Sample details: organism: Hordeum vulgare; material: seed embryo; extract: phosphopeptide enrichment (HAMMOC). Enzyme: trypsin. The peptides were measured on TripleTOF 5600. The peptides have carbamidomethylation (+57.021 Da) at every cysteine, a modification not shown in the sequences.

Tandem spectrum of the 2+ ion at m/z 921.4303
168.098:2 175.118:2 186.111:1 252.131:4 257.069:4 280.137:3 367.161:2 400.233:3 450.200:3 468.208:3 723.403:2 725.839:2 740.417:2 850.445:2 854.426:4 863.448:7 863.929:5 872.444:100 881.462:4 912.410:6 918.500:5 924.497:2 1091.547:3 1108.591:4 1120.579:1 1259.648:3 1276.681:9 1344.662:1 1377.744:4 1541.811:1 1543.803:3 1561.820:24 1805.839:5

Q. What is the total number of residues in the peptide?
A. A total of 17 residues.

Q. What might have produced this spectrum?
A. (+42.01)-AS(+79.97)PSTPAPSPSPSRPQR
Posterior probability: 95%

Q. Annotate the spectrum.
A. 872.44 precursor-H3PO4++ | 1561.82 y15 | 1276.68 y12 | 1377.74 y13 | 1108.59 y10 | 1091.55 y10-NH3 | 1259.65 y12-NH3 | 1543.80 y15-H2O | 400.23 y3 | 468.21 b5-H3PO4 | 723.40 y6-NH3 | 924.50 y8 | 175.12 y1 | 367.16 b4-H3PO4 | 740.42 y6 | 1344.66 b14-H3PO4

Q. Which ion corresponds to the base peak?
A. That's precursor-H3PO4++ at m/z 872.444, in other words the whole peptide after loss of phosphoric acid.

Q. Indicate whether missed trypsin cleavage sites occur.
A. No.

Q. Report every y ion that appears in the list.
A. y1, y3, y6, y8, y10, y12, y13 and y15.

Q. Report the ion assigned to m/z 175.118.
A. mz=175.118; ion=y1; description=the last residue (R), charge 1+